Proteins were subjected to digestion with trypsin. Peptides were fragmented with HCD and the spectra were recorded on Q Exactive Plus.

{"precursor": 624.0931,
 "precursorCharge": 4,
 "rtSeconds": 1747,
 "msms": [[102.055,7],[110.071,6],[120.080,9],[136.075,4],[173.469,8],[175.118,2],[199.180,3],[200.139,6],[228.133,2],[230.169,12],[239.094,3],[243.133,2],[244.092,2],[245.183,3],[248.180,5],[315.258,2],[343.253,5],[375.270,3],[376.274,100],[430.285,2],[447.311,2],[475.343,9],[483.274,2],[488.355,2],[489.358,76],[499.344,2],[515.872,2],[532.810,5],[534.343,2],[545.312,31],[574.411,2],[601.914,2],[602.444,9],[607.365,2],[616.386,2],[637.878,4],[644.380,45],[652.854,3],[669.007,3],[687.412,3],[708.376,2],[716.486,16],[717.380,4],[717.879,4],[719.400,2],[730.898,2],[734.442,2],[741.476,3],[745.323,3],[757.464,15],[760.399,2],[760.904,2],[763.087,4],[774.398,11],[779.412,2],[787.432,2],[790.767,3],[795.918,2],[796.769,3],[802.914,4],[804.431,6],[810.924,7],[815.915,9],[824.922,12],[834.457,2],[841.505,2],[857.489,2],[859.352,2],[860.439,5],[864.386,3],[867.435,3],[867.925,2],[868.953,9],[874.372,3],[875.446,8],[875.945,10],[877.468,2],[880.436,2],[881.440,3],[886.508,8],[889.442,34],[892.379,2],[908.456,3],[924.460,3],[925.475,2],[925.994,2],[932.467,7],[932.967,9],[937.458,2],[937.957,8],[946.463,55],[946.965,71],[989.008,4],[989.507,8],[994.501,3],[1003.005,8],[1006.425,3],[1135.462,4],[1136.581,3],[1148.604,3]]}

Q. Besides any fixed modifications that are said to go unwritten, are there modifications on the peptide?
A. Yes, namely a TMT 6/10/11-plex tag on the N-terminus and a TMT 6/10/11-plex tag on K17.

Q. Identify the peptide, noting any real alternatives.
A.
- (tmt)-ISDVIEFDRENTENLIK(tmt) (firm, 99%)

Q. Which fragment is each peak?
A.
376.274: y1
489.358: y2
946.965: b14++ 13C
946.463: b14++
644.380: b4
889.442: b13++
545.312: b3
716.486: y4
757.464: b5
824.922: b12++
230.169: intact tag
774.398: b11++
815.915: b12-H2O++
602.444: y3
120.080: Imm-F
868.953: y12++
886.508: b6
1003.005: b15++
937.957: b14-NH3++
102.055: Imm-E
200.139: int(NL-CO)
804.431: y11++
860.439: y12-NH3++
343.253: b1
717.879: b10++ 13C
717.380: b10++
245.183: y2++
994.501: b15-NH3++
1148.604: b8
652.854: b9++
795.918: y11-NH3++
937.458: b14-H2O++
243.133: int(IE)
315.258: a1
430.285: b2
730.898: y10++
228.133: int(NL)
880.436: b13-H2O++
616.386: a4
708.376: b10-H2O++
244.092: int(EN)

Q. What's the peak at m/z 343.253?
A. mz=343.253; ion=b1; description=the first residue (I), charge 1+